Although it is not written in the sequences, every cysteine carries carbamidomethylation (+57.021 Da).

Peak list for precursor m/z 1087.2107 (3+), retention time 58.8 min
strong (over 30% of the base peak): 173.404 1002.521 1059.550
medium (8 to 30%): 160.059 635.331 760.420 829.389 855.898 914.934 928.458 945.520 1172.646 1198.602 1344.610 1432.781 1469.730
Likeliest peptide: DPADVLAM[Oxidation]VADTEPTWVFLLGGNAGEVLGASK
Est. probability: 0.90
Runners-up: none
Molecular formula: C145H227N35O48S | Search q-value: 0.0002 | Protein match: Glycerol-3-phosphate responsive antiterminator (FEAC_21430, A0A0D8FV75)
Peak labels: 1059.550 [y12], 1002.521 [y11], 1172.646 [y13], 1432.781 [y15], 928.458 [b9], 1344.610 [b13], 829.389 [b8], 760.420 [y8], 945.520 [y10]

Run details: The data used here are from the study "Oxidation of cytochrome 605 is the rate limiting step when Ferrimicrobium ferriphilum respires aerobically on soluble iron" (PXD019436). The sample material stems from Ferrimicrobium acidiphilum DSM 19497. Conditions of this sample: strain: DSM 19497; material: cells. The peptides come from proteins digested with trypsin. Fragment spectra were generated by HCD and measured on Orbitrap Fusion.